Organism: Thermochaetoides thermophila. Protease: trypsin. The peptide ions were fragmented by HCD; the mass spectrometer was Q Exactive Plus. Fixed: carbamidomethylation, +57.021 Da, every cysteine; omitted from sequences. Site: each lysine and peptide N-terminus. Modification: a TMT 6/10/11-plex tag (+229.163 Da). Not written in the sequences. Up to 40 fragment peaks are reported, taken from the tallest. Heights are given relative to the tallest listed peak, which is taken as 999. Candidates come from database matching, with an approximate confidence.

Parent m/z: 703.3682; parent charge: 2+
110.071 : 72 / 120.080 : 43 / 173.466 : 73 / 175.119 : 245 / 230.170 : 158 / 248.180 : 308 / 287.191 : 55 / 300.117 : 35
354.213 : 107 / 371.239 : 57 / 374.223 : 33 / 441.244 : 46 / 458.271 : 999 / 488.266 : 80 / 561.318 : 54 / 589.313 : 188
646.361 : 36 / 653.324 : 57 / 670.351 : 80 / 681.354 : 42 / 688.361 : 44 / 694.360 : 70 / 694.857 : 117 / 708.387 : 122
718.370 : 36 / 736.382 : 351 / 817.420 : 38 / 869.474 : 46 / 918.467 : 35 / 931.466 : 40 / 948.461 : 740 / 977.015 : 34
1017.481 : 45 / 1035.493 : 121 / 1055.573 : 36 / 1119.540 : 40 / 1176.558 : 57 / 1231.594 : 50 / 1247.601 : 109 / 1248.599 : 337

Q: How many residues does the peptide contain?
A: Peptide length = 11 residues.

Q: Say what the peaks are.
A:
175.119 → y1 +R
371.239 → y3 +PV
458.271 → y4 +S
670.351 → y6 +PD
817.420 → y7 +F
918.467 → y8 +T
1119.540 → y10 +SN
287.191 → b1 +G
374.223 → b2 +S
488.266 → b3 +N
589.313 → b4 +T
736.382 → b5 +F
948.461 → b7 +PD
1035.493 → b8 +S
354.213 → y3-17
441.244 → y4-17
653.324 → y6-17
718.370 → b5-18
1017.481 → b8-18
561.318 → a4
708.387 → a5
694.360 → precursor-18^2
694.857 → precursor-17^2
300.117 → int. PDS
120.080 → immonium F
230.170 → cleaved tag

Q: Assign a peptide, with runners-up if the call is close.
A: GSNTFPDSPVR - confident, 99%

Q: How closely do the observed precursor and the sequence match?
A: The m/z calculates to 703.3673, so the error is +1.3 ppm.

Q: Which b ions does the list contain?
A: b1, b2, b3, b4, b5, b7 and b8.